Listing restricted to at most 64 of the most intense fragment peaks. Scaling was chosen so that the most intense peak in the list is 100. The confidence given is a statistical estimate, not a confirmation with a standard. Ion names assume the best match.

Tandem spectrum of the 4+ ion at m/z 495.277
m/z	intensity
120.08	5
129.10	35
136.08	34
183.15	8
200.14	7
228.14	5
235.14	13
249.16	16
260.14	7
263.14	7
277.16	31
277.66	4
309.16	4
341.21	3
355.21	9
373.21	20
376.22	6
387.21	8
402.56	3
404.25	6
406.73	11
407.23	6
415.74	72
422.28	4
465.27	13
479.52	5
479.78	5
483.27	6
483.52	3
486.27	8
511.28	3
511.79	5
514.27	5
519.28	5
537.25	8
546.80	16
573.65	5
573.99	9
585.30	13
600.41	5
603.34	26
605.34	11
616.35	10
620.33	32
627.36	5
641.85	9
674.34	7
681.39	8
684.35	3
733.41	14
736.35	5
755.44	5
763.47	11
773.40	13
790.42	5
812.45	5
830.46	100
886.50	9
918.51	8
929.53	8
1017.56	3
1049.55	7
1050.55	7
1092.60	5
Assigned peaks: 129.10 = y_1-H2O | 136.08 = immonium Y | 235.14 = int. YV-CO | 249.16 = int. IY-CO | 260.14 = y_4++ | 263.14 = int. YV | 277.16 = int. IY | 309.16 = b_5++ | 376.22 = int. VIY | 387.21 = b_7++ | 402.56 = y_10+++ | 404.25 = y_3 | 406.73 = y_7-H2O++ | 415.74 = y_7++ | 465.27 = y_8++ | 486.27 = b_4 | 519.28 = y_4 | 546.80 = y_9++ | 603.34 = y_10++ | 620.33 = y_5 | 674.34 = b_6 | 681.39 = y_12++ | 684.35 = int. PLTDKE | 733.41 = y_6 | 773.40 = b_7 | 812.45 = y_7-H2O | 830.46 = y_7 | 886.50 = b_8 | 929.53 = y_8 | 1049.55 = b_9 | 1050.55 = b_9 13C | 1092.60 = y_9
Best candidate: M(ox)KPLMGVIYVPLTDKEK
Probability: 80%
Alternative assignments: MKPLM(ox)GVIYVPLTDKEK 20%
Organism: Homo sapiens
Observed mass: 1977.079 Da

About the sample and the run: Source species: Homo sapiens. Proteins were digested with trypsin. Peptides were fragmented with HCD.